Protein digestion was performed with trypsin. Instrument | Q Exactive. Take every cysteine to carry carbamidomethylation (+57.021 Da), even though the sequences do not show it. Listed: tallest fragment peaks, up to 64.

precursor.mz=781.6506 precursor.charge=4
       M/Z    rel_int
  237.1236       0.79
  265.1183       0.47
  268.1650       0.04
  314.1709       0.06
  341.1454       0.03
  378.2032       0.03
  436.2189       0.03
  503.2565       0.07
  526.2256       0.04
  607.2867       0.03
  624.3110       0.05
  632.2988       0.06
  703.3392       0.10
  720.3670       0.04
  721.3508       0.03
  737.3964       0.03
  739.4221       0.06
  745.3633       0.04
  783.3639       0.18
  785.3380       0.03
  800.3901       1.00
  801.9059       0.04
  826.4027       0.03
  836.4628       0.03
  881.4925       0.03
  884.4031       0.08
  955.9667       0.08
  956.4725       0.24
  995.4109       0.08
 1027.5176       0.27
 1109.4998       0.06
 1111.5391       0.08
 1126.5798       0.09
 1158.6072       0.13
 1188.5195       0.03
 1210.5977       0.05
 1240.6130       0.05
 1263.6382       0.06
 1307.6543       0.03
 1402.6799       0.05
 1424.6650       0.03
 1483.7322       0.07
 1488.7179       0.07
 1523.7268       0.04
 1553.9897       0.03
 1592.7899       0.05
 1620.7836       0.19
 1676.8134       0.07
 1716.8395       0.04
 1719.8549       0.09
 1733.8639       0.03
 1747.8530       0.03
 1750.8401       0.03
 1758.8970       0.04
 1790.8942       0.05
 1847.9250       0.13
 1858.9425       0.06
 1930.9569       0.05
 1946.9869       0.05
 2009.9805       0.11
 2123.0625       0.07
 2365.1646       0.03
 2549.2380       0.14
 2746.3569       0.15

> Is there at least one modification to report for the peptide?
No, none.

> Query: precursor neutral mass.
3122.573 Da, obtained as 4 × (m/z − 1.00728).

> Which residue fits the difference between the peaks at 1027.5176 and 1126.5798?
Delta = 99.0622; match: valine (V) (residue mass 99.0684).

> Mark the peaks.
[(503.26, "y4"), (632.30, "y5 +E"), (703.34, "y6 +A"), (800.39, "y7 +P"), (956.47, "y9 +GV"), (1027.52, "y10 +A"), (1126.58, "y11 +V"), (1263.64, "y12 +H"), (1676.81, "y15 +HFE"), (1747.85, "y16 +A"), (955.97, "y17++ +Y"), (2009.98, "y18 +V"), (2123.06, "y19 +L"), (2365.16, "y21 +NQ"), (2746.36, "y25"), (265.12, "b2 +TY"), (378.20, "b3 +L"), (783.36, "y7-NH3"), (237.12, "a2"), (268.17, "PVA internal"), (526.23, "PAENN internal"), (624.31, "PVANNQ internal")]

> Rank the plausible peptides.
TYLPVANNQLVYAHFEHVAGVPAENNQK
Certainty: 0.99
Another precursor seems to contribute: AIEVATGVLSNEGGYAAHASVVAR, charge 3, m/z 781.41; its peaks: b3 314.17, y7 739.42, y9 881.49, y12 1158.61, y15 1488.72, y19 1858.94